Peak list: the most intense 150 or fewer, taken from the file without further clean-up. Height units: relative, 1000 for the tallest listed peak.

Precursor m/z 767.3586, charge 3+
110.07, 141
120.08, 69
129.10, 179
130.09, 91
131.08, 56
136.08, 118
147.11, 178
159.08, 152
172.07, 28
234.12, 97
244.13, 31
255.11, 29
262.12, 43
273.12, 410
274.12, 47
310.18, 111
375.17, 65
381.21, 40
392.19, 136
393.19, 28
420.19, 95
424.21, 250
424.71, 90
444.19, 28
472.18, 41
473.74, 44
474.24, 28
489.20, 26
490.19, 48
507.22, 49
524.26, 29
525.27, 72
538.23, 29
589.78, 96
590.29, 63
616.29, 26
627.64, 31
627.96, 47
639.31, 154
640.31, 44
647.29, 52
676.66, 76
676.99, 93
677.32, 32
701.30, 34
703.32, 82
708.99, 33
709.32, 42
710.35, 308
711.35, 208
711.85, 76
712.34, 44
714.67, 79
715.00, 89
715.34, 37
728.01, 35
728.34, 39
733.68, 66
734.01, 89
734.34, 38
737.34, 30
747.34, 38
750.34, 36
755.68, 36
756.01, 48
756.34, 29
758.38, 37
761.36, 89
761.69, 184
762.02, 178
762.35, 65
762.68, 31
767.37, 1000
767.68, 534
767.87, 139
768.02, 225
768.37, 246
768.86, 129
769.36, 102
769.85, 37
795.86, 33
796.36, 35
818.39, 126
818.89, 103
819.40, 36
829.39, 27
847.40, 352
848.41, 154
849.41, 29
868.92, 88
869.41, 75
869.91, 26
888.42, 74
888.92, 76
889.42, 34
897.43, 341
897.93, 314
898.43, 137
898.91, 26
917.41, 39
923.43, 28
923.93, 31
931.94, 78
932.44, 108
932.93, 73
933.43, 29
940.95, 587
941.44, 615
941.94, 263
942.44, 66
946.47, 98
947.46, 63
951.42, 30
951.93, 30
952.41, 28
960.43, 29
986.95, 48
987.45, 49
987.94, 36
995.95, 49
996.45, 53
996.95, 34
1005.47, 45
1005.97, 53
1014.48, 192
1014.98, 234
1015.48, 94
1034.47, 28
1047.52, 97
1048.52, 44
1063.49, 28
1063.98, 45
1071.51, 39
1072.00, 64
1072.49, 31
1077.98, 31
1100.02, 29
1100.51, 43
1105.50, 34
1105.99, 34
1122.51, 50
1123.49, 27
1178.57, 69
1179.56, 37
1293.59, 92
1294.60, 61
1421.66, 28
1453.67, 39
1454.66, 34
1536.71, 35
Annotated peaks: 147.11 is y1, 310.18 is y2, 381.21 is y3, 525.27 is y5, 639.31 is y6, 710.35 is y7, 847.40 is y8, 424.21 is y8(2+), 946.47 is y9, 473.74 is y9(2+), 1047.52 is y10, 524.26 is y10(2+), 1178.57 is y11, 589.78 is y11(2+), 1293.59 is y12, 1536.71 is y14, 818.39 is y15(2+), 868.92 is y16(2+), 897.43 is y17(2+), 940.95 is y18(2+), 1014.48 is y19(2+), 676.66 is y19(3+), 1071.51 is y20(2+), 714.67 is y20(3+), 733.68 is y21(3+), 159.08 is b2, 273.12 is b3, 420.19 is b4, 507.22 is b5, 1122.51 is b11, 1453.67 is b14, 795.86 is b15(2+), 960.43 is b19(2+), 995.95 is b20(2+), 129.10 is y1-H2O, 130.09 is y1-NH3, 829.39 is y8-H2O, 931.94 is y18-H2O(2+), 932.44 is y18-NH3(2+), 1005.47 is y19-H2O(2+), 255.11 is b3-H2O, 489.20 is b5-H2O, 490.19 is b5-NH3, 747.34 is b8-NH3, 951.42 is b19-H2O(2+), 986.95 is b20-H2O(2+), 131.08 is a2, 392.19 is a4, 761.36 is precursor-H2O(3+), 761.69 is precursor-NH3(3+), 172.07 is int(GN), 234.12 is int(NF-CO), 244.13 is int(DK), 262.12 is int(NF), 375.17 is int(KDM), 110.07 is imm. H, 120.08 is imm. F, 136.08 is imm. Y, 274.12 is b3 M+1, 424.71 is y8(2+) M+1, 590.29 is y11(2+) M+1, 640.31 is y6 M+1, 676.99 is y19(3+) M+1, 677.32 is y19(3+) M+2, 711.35 is y7 M+1, 715.00 is y20(3+) M+1, 715.34 is y20(3+) M+2, 734.01 is y21(3+) M+1, 734.34 is y21(3+) M+2, 762.02 is precursor-NH3(3+) M+1, 762.35 is precursor-NH3(3+) M+2, 796.36 is b15(2+) M+1, 818.89 is y15(2+) M+1, 819.40 is y15(2+) M+2, 848.41 is y8 M+1, 849.41 is y8 M+2, 869.41 is y16(2+) M+1, 897.93 is y17(2+) M+1, 898.43 is y17(2+) M+2, 941.44 is y18(2+) M+1, 941.94 is y18(2+) M+2, 942.44 is y18(2+) M+3, 951.93 is b19-H2O(2+) M+1, 987.45 is b20-H2O(2+) M+1, 987.94 is b20-H2O(2+) M+2, 996.45 is b20(2+) M+1, 996.95 is b20(2+) M+2, 1005.97 is y19-H2O(2+) M+1, 1014.98 is y19(2+) M+1, 1015.48 is y19(2+) M+2, 1048.52 is y10 M+1, 1072.00 is y20(2+) M+1, 1072.49 is y20(2+) M+2, 1294.60 is y12 M+1
First choice: TGNFSGTVDKDMTVHANGSAYK (99%)
Modifications: none
Formula: C97H150N28O35S
Cleavages seen: 19 of 21
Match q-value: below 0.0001
Species: Akkermansia muciniphila
Precursor neutral mass: 2299.054 Da

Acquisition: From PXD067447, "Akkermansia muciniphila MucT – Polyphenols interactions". The sample was taken from Akkermansia muciniphila ATCC BAA-835. Sample conditions: strain: MucT (ATCC BAA-835); material: cells; medium: basal medium; treatment: vehicle control; time: 21 h. Cleaved with trypsin. Mass spectrometer: Orbitrap Exploris 480. Fragmentation method: HCD.